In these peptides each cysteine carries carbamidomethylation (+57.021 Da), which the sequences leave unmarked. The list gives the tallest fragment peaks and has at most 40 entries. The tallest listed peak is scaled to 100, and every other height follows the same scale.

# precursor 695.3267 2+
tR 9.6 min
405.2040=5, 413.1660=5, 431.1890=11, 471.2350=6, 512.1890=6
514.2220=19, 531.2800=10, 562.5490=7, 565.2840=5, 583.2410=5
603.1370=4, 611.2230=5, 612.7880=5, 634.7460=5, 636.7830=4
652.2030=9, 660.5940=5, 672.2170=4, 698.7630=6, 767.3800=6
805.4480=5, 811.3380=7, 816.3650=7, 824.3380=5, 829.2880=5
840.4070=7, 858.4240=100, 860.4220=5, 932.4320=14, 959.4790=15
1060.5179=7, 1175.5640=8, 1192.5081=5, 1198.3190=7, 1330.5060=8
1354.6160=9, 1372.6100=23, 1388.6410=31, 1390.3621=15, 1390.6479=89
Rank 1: TNNTTPETPSATR, probability 90%
PTMs: none | Elemental formula: C55H92N18O24 | Calculated mass: 1388.6532 Da | Precursor error: -10.3 ppm | Source protein: Uncharacterized protein (PDIGIT_LOCUS7104, A0A9W4UDS1) | Precursor neutral mass: 1388.639 Da | Peptide ends: one end was not made by the enzyme | Order taken from the database: T1-N3, P6-T8, P9-R13
Annotation: 858.4240 is y8, 514.2220 is b5-H2O, 959.4790 is y9, 431.1890 is b4, 531.2800 is y5, 840.4070 is y8-H2O, 1060.5179 is y10, 471.2350 is y9-H2O++

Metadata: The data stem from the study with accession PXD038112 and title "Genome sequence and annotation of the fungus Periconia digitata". The sample under study is from Periconia digitata. Experimental condition: strain: Y3 (CNCM I-4278); material: mycelium. Digest: trypsin. Source instrument: timsTOF Pro.